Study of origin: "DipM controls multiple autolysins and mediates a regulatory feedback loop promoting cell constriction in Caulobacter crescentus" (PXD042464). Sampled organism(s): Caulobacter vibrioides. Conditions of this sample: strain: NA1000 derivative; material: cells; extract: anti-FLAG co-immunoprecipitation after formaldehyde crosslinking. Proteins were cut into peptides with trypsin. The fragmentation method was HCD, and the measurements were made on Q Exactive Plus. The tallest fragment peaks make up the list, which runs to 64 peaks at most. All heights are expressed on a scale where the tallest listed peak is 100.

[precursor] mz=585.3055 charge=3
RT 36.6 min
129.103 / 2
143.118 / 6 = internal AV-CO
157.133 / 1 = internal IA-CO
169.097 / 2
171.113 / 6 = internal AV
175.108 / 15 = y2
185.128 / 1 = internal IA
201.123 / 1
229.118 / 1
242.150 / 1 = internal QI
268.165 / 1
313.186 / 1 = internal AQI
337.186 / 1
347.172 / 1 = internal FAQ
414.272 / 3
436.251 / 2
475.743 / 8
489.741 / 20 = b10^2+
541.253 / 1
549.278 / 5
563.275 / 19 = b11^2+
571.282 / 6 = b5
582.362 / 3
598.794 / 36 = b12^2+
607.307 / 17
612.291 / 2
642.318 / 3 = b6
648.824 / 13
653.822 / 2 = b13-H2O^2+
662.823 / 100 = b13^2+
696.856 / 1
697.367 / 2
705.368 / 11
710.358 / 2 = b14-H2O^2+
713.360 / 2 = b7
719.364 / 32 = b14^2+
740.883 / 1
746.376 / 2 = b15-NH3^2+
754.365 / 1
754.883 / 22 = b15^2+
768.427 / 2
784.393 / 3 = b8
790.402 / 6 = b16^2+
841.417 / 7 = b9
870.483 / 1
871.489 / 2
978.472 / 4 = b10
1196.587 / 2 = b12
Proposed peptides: {"LRDADAAAGHFAQIAAVG": 0.99}
Mods: none
Calculated monoisotopic mass: 1752.8907 Da
Precursor mass error: +2.2 ppm
Share of listed intensity explained: 78%
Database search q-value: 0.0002
From protein: Soluble lytic murein transglycosylase SdpA (sdpA, A0A0H3C7P1)
Protein positions: 353-370
Protein's organism: Caulobacter vibrioides
Residues whose order the peaks leave open: L1-D5, V17-G18